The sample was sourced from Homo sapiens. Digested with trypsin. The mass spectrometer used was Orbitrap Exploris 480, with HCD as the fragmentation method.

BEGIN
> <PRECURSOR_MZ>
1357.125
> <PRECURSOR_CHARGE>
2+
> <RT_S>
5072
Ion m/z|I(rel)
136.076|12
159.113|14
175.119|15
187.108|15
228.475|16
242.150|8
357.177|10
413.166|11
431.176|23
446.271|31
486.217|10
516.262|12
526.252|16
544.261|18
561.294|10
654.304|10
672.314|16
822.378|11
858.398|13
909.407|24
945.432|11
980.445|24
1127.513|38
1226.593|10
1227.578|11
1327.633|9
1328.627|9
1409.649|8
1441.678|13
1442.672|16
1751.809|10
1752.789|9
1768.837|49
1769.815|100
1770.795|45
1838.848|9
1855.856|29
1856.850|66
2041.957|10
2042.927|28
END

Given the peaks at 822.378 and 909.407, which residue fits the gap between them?
Here the gap is 87.029, a match for serine (S) with its residue mass of 87.032.

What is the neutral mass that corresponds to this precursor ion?
Mass (neutral) 2712.235 Da, computed as (m/z − 1.00728) × 2.

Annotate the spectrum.
175.119 = y1 +R, 446.271 = y4 +ASI, 561.294 = y5 +D, 822.378 = y8 +CSA, 909.407 = y9 +S, 980.445 = y10 +A, 1127.513 = y11 +F, 1226.593 = y12 +V, 1327.633 = y13 +T, 1441.678 = y14 +N, 1768.837 = y17 +PTE, 1855.856 = y18 +S, 187.108 = b2 +SV, 431.176 = b4 +ED, 544.261 = b5 +L, 672.314 = b6 +Q, 858.398 = b7 +W, 945.432 = b8 +S, 1751.809 = y17-17, 413.166 = b4-18, 526.252 = b5-18, 654.304 = b6-18, 159.113 = a2, 516.262 = a5, 242.150 = internal-LQ, 357.177 = internal-DLQ, 486.217 = internal-EDLQ, 1328.627 = y13 13C, 1442.672 = y14 13C

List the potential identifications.
SVEDLQWSPTENTVFASCSADASIR
Certainty: firm